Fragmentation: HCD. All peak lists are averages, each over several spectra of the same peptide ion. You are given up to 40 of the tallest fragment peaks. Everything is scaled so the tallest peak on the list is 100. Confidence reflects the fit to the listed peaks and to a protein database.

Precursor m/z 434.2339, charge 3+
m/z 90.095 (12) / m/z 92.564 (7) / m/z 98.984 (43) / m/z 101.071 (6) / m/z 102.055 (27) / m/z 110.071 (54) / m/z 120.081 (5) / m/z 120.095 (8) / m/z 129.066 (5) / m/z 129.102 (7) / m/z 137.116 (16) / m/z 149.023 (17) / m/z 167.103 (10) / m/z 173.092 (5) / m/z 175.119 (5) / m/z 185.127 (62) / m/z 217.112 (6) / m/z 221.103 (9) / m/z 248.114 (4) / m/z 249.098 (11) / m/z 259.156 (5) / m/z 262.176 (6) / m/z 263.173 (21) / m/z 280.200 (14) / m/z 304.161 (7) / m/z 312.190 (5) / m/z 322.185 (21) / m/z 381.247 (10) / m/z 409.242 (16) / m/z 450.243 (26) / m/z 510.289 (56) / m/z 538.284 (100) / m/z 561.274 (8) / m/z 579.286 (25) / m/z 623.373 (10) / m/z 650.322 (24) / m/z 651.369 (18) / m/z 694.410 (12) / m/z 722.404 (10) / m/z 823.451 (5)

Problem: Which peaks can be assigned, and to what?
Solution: 185.127 (y1+ +R(+10.01)), 322.185 (y2+ +H), 450.243 (y3+ +Q), 579.286 (y4+ +E), 650.322 (y5+ +A), 280.200 (b2+ +LR(+10.01)), 409.242 (b3+ +E), 538.284 (b4+ +E), 651.369 (b5+ +I), 722.404 (b6+ +A), 217.112 (y3-NH3++), 561.274 (y4-H2O+), 263.173 (b2-NH3+), 381.247 (a3+), 510.289 (a4+), 623.373 (a5+), 694.410 (a6+), 101.071 (Q immonium), 102.055 (E immonium), 110.071 (H immonium)

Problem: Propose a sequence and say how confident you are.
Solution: LR(+10.01)EEIAEQHR(+10.01)
Probability correct: 0.99